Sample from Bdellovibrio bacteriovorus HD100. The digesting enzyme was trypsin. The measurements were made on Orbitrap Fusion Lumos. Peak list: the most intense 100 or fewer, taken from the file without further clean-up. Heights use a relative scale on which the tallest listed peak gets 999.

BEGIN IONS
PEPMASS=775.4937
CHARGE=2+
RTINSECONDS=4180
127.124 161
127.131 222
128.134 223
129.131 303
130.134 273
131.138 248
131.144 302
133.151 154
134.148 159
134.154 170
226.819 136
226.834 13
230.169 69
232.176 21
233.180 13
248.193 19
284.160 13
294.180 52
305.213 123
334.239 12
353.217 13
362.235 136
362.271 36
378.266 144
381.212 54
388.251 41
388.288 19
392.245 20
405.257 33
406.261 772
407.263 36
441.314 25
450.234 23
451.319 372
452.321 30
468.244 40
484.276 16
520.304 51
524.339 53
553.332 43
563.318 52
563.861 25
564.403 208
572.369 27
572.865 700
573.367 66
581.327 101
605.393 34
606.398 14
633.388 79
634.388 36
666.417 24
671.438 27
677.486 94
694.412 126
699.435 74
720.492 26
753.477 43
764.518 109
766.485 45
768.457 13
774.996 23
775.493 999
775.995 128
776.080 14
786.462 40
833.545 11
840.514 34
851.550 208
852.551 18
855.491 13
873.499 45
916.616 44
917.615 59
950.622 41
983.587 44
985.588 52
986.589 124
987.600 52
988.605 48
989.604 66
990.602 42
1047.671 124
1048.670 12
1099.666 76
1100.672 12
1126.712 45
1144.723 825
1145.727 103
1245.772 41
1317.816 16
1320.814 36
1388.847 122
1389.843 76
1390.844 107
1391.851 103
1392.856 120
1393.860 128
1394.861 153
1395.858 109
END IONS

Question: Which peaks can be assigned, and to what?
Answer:
m/z 451.319: y1
m/z 564.403: y2
m/z 677.486: y3
m/z 764.518: y4
m/z 851.550: y5
m/z 950.622: y6
m/z 1047.671: y7
m/z 524.339: y7 2+
m/z 1144.723: y8
m/z 572.865: y8 2+
m/z 406.261: b1
m/z 699.435: b4
m/z 786.462: b5
m/z 873.499: b6
m/z 986.589: b7
m/z 1099.666: b8
m/z 833.545: y5-H2O
m/z 1126.712: y8-H2O
m/z 563.861: y8-H2O 2+
m/z 768.457: b5-H2O
m/z 855.491: b6-H2O
m/z 378.266: a1
m/z 572.369: a3
m/z 671.438: a4
m/z 766.485: parent-H2O 2+
m/z 775.493: parent 2+
m/z 284.160: int(PVS)
m/z 294.180: int(PPV)
m/z 381.212: int(PPVS)
m/z 468.244: int(PPVSS)
m/z 484.276: int(PVSSL)
m/z 581.327: int(PPVSSL)
m/z 305.213: whole tag
m/z 127.124: tag reporter
m/z 127.131: tag reporter
m/z 128.134: tag reporter
m/z 129.131: tag reporter
m/z 130.134: tag reporter
m/z 131.138: tag reporter
m/z 131.144: tag reporter
m/z 133.151: tag reporter
m/z 134.148: tag reporter
m/z 134.154: tag reporter
m/z 407.263: b1 M+1
m/z 452.321: y1 M+1
m/z 573.367: y8 2+ M+1
m/z 775.995: parent 2+ M+1
m/z 852.551: y5 M+1
m/z 987.600: b7 M+1
m/z 988.605: b7 M+2
m/z 1048.670: y7 M+1
m/z 1100.672: b8 M+1
m/z 1145.727: y8 M+1

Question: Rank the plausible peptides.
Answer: (tmtpro)-TPPVSSLIK(tmtpro)
Reliability: secure
Probably co-isolated: (tmtpro)-SAGIPVGVIK(tmtpro) (2+), giving b3 520.304, b4 633.388, y4 720.492, y6 916.616